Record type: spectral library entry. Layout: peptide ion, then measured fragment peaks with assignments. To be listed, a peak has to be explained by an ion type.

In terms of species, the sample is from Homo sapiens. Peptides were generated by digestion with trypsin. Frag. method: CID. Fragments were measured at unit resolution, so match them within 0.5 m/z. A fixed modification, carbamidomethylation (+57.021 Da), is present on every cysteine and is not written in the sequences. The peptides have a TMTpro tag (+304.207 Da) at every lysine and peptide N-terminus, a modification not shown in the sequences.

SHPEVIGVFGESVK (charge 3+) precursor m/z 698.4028
(378.36,9%) (b4(2+)); (451.44,100%) (y1); (452.42,15%) (y1 13C); (484.64,27%) (b6(2+)); (513.09,47%) (b7(2+)); (529.50,11%) (b2);
(550.52,33%) (y2); (551.54,6%) (y2 13C); (562.67,92%) (b8(2+)); (636.21,85%) (b9(2+)); (637.48,40%) (y3); (638.56,7%) (y3 13C);
(664.74,36%) (b10(2+)); (729.18,61%) (b11(2+)); (772.79,62%) (b12(2+)); (822.35,53%) (b13(2+)); (823.60,45%) (y5); (824.61,12%) (y5 13C);
(967.69,6%) (b6); (970.81,30%) (y6); (971.83,14%) (y6 13C)
P(correct): 99%

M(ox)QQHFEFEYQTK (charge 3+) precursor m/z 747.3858
(423.45,17%) (b4(2+)); (451.40,41%) (y1); (496.89,23%) (b5(2+)); (551.38,4%) (y6-18(2+)); (552.49,69%) (y2); (553.52,6%) (y2 13C);
(561.48,51%) (b6(2+)); (634.96,44%) (b7(2+)); (662.53,9%) (y3-18); (663.48,11%) (y3-17); (680.54,40%) (y3); (681.48,6%) (y3 13C);
(698.74,8%) (y8(2+)); (699.41,100%) (b8(2+)); (708.45,11%) (b3); (767.11,17%) (y9(2+)); (780.93,53%) (b9(2+)); (825.56,4%) (y4-18);
(831.16,8%) (y10(2+)); (843.62,43%) (y4); (844.92,69%) (b10(2+)); (954.66,4%) (y5-18); (972.64,19%) (y5); (973.75,6%) (y5 13C);
(1119.79,15%) (y6); (1121.77,6%) (b6); (1248.86,10%) (y7)
P(correct): 99%